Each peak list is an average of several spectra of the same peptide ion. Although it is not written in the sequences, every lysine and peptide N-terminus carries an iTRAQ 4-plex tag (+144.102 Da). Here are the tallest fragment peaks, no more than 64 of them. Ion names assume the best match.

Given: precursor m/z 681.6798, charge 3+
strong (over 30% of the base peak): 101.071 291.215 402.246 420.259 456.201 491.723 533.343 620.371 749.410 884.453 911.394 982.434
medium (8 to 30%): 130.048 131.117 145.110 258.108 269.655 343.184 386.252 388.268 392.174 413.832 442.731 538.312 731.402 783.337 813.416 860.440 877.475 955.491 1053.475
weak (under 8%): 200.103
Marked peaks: 291.215 y1, 420.259 y2, 533.343 y3, 620.371 y4, 749.410 y5, 877.475 y6, 386.252 b2, 783.337 b5, 911.394 b6, 982.434 b7, 1053.475 b8, 402.246 y2-H2O, 731.402 y5-H2O, 860.440 y6-NH3, 813.416 b6-H3PO4, 884.453 b7-H3PO4, 955.491 b8-H3PO4, 200.103 int. QA, 258.108 int. EQ, 101.071 Imm-Q, 145.110 intact tag
Ranked matches: {"QLS[+79.9663]TEQAALQESLEK": "80%", "QLST[+79.9663]EQAALQESLEK": "20%"}
Protein's organism: Mus musculus

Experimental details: The biological source of the sample is Mus musculus. Peptide fragmentation: HCD.